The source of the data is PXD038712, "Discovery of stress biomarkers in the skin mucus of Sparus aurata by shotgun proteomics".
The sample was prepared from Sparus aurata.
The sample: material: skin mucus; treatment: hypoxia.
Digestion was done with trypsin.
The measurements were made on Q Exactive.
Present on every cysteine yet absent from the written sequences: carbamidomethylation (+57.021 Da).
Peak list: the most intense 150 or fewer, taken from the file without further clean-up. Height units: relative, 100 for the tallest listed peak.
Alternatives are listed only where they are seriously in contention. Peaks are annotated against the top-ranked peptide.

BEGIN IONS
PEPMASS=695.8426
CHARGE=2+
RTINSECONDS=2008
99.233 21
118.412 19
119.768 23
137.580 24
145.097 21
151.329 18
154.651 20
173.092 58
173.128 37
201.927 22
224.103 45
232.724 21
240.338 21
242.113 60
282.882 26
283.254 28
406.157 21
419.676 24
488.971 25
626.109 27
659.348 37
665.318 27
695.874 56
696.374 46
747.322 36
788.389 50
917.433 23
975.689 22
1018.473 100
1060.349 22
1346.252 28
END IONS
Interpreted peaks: 1018.473 y_8 | 242.113 b_3-H2O | 173.092 b_2 | 788.389 y_6 | 659.348 y_5 | 917.433 y_7 | 145.097 a_2
Candidate: ATSLTEENEQLR
Probability: 0.90
Other candidates: nothing close
Modifications: none; Chemical formula: C56H95N17O24; Calculated mass: 1389.6736 Da; Mass error: -2.1 ppm; Matched intensity: 35%; Backbone bonds with an ion: 5 of 11; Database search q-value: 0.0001; Protein match: WD repeat-containing protein 91 (WDR91, A0A671VCJ1); Species: Sparus aurata; Precursor neutral mass: 1389.671 Da; Order taken from the database: A1-T2, S3-L4, N8-R12